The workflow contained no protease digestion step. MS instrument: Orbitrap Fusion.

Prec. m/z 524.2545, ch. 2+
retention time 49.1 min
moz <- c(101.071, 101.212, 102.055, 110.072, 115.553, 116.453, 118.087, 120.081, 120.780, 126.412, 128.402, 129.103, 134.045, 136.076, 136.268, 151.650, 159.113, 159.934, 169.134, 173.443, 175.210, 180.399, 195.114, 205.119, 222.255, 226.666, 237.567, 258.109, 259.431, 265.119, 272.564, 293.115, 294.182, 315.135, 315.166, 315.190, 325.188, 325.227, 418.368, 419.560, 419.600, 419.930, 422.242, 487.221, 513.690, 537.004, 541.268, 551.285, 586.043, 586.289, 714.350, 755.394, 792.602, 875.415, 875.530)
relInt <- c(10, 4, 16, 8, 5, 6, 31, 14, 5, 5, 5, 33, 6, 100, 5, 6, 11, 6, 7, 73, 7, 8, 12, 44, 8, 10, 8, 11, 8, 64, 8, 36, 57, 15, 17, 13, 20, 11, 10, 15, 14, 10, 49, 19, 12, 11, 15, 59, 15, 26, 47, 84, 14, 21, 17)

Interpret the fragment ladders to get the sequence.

Precursor at m/z 524.2545 and 2+, hence neutral mass 1046.494 Da.

y series, read from the C-terminus, starting from water plus a proton (19.018):
y1 118.087: +99.069 = V
y2 205.119: +87.032 = S
y? 755.394: +550.275 = a gap of unknown composition
What remains between the final y ion and the whole peptide (MH+)? 292.11 = a mass that would fit E + Y

b series (read from the N-terminus; start 1.007, a proton):
b2 293.115: +292.108 = a mass that would fit E + Y
b4 487.221: +194.106 = perhaps P + P
b5 586.289: +99.068 = V
b6 714.350: +128.061 = Q
What is left from the last b ion to MH+ less water: 315.14 = a mass that would fit E + W

Given the precursor mass, the b ion at 714.350 and the y ion at 205.119 break bonds that are 129.04 apart: E

Reading, N- to C-terminus: <292.108><194.106>VQESV (unresolved stretches are given as masses).

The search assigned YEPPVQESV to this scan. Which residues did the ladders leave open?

The gap of 292.108 is YE, calculated 292.106.
The gap of 194.106 is PP, calculated 194.106.
Calculated mass 1046.492 Da; observed 1046.494 Da.

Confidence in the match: very high, 99%
What each peak is:
y1	118.087
y2	205.119
y7	755.394
b2	293.115
b4	487.221
b5	586.289
b6	714.350
a2	265.119
int PPV	294.182
int PVQ	325.188
int PPVQ	422.242
int PPVQE	551.285
immonium Q	101.071
immonium E	102.055
immonium Y	136.076